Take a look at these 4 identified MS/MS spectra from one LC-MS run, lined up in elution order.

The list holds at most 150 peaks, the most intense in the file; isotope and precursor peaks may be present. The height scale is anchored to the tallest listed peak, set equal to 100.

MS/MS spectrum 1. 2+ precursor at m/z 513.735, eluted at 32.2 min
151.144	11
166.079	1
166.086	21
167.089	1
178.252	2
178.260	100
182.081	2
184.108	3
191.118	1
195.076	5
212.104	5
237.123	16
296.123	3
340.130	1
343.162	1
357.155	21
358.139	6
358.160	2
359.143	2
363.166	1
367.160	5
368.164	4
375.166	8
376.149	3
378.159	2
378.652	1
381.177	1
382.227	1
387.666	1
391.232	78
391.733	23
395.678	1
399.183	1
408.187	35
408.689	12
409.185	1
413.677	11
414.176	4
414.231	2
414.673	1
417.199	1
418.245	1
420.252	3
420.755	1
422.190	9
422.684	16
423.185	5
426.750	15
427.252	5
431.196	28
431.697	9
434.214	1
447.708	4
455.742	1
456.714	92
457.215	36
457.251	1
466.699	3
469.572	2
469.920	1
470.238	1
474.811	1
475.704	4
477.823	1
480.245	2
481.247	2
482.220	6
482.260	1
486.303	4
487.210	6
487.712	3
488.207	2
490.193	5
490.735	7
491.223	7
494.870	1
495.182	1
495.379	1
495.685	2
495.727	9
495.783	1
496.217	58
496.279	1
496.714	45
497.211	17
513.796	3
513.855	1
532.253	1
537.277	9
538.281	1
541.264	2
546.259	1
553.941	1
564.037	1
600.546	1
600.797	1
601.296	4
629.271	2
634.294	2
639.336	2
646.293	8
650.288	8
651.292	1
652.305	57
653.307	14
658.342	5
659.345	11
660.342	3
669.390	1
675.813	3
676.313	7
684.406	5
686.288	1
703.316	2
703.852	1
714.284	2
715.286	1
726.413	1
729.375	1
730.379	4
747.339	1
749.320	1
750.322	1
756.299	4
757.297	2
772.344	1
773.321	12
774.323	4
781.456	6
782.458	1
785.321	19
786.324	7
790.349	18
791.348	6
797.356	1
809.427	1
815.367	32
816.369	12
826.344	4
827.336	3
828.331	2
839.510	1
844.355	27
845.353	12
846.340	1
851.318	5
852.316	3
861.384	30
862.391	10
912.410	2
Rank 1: NPYDRGSAF
Estimated confidence: firm, 99%
Alternatives: none
Fragment assignments:
166.086 → y(1)
237.123 → y(2)
381.177 → y(4)
537.277 → y(5)
652.305 → y(6)
815.367 → y(7)
408.187 → y(7)++
456.714 → y(8)++
212.104 → b(2)
375.166 → b(3)
490.193 → b(4)
646.293 → b(5)
703.316 → b(6)
790.349 → b(7)
395.678 → b(7)++
861.384 → b(8)
431.196 → b(8)++
363.166 → y(4)-H2O
634.294 → y(6)-H2O
797.356 → y(7)-H2O
399.183 → y(7)-H2O++
447.708 → y(8)-H2O++
195.076 → b(2)-NH3
357.155 → b(3)-H2O
358.139 → b(3)-NH3
629.271 → b(5)-NH3
686.288 → b(6)-NH3
772.344 → b(7)-H2O
773.321 → b(7)-NH3
844.355 → b(8)-NH3
422.190 → b(8)-H2O++
422.684 → b(8)-NH3++
184.108 → a(2)
376.149 → internal PYD
532.253 → internal PYDR
167.089 → y(1) iso1
358.160 → b(3)-H2O iso1
359.143 → b(3)-NH3 iso1
408.689 → y(7)++ iso1
423.185 → b(8)-NH3++ iso1
431.697 → b(8)++ iso1
457.215 → y(8)++ iso1
538.281 → y(5) iso1
653.307 → y(6) iso1
774.323 → b(7)-NH3 iso1
791.348 → b(7) iso1
816.369 → y(7) iso1
845.353 → b(8)-NH3 iso1
862.391 → b(8) iso1

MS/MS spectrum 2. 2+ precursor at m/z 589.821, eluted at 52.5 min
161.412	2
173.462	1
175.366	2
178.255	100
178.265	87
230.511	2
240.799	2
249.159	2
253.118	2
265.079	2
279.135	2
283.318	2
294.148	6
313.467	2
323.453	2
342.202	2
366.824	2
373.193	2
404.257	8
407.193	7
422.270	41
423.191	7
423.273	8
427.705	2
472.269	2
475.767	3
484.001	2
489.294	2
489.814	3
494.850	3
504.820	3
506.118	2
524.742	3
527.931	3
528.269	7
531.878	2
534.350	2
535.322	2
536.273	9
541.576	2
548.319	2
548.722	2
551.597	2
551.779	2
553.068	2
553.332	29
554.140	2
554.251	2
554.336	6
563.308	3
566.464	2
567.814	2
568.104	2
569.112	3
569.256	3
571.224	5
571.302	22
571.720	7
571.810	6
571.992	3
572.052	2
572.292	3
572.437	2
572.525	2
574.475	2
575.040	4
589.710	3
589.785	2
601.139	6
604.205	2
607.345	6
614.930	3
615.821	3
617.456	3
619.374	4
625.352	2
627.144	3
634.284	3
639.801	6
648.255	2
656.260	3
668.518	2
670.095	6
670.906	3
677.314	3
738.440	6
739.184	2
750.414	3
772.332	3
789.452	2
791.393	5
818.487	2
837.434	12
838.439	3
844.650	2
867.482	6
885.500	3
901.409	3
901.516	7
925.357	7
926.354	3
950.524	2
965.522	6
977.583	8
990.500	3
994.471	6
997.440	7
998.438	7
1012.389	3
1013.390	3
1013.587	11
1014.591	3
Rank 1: EVISTLLEKM(ox)
Estimated confidence: good, 90%
Alternatives: none
Fragment assignments:
294.148 → y(2)
423.191 → y(3)
536.273 → y(4)
750.414 → y(6)
837.434 → y(7)
950.524 → y(8)
475.767 → y(8)++
342.202 → b(3)
885.500 → b(8)
1013.587 → b(9)
625.352 → b(6)-H2O
738.440 → b(7)-H2O
867.482 → b(8)-H2O
838.439 → y(7) iso1
1014.591 → b(9) iso1

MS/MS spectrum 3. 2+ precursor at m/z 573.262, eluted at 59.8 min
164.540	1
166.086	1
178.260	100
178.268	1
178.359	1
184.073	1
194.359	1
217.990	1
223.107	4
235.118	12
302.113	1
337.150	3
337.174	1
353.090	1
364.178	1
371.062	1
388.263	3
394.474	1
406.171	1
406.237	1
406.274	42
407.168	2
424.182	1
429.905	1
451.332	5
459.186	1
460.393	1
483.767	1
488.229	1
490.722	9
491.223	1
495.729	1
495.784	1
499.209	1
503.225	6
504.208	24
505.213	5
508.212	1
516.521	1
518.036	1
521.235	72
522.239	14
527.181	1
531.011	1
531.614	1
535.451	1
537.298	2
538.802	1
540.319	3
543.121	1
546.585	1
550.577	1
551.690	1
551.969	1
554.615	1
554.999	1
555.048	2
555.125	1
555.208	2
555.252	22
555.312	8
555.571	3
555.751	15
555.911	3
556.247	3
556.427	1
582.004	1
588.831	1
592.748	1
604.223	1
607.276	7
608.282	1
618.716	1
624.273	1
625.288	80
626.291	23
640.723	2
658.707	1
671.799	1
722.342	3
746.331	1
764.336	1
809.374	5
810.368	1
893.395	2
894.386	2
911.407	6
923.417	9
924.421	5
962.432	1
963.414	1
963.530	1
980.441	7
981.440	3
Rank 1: HPFGWPSNGF
Estimated confidence: firm, 99%
Alternatives: none
Fragment assignments:
166.086 → y(1)
223.107 → y(2)
337.150 → y(3)
424.182 → y(4)
521.235 → y(5)
764.336 → y(7)
911.407 → y(8)
235.118 → b(2)
625.288 → b(5)
722.342 → b(6)
809.374 → b(7)
923.417 → b(8)
980.441 → b(9)
490.722 → b(9)++
406.171 → y(4)-H2O
503.225 → y(5)-H2O
504.208 → y(5)-NH3
746.331 → y(7)-H2O
893.395 → y(8)-H2O
894.386 → y(8)-NH3
364.178 → b(3)-H2O
607.276 → b(5)-H2O
962.432 → b(9)-H2O
963.414 → b(9)-NH3
488.229 → internal PFGW
491.223 → b(9)++ iso1
505.213 → y(5)-NH3 iso1
522.239 → y(5) iso1
608.282 → b(5)-H2O iso1
626.291 → b(5) iso1
924.421 → b(8) iso1
981.440 → b(9) iso1

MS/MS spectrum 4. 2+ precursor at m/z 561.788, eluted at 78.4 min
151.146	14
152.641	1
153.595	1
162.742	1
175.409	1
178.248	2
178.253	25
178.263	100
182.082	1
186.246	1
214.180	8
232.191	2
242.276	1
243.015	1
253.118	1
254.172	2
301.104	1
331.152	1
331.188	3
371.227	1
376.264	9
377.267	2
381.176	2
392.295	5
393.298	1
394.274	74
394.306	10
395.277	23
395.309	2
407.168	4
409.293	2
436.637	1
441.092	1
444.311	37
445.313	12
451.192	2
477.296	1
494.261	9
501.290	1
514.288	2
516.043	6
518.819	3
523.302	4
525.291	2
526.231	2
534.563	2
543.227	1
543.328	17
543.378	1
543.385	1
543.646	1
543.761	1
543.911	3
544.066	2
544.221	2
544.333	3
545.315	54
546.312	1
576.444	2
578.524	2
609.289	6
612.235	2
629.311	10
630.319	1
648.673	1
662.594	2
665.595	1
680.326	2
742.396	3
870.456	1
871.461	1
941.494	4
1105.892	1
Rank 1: ESILADLQAY
Estimated confidence: good, 90%
Alternatives: none
Fragment assignments:
182.082 → y(1)
253.118 → y(2)
381.176 → y(3)
494.261 → y(4)
609.289 → y(5)
680.326 → y(6)
514.288 → b(5)
629.311 → b(6)
742.396 → b(7)
870.456 → b(8)
941.494 → b(9)
630.319 → b(6) iso1
871.461 → b(8) iso1

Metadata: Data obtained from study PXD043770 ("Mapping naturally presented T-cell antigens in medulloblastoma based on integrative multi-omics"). The sample material stems from Homo sapiens. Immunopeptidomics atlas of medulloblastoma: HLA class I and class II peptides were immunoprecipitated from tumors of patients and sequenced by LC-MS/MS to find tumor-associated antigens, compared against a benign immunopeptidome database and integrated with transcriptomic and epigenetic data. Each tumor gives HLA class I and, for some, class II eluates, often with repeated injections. Sample conditions: material: brain tumor tissue; clinical group: medulloblastoma; extract: HLA class I immunoprecipitation (W6/32). Enzyme field: none; sample not digested. Spectra were acquired by CID fragmentation; the instrument was Orbitrap Fusion Lumos.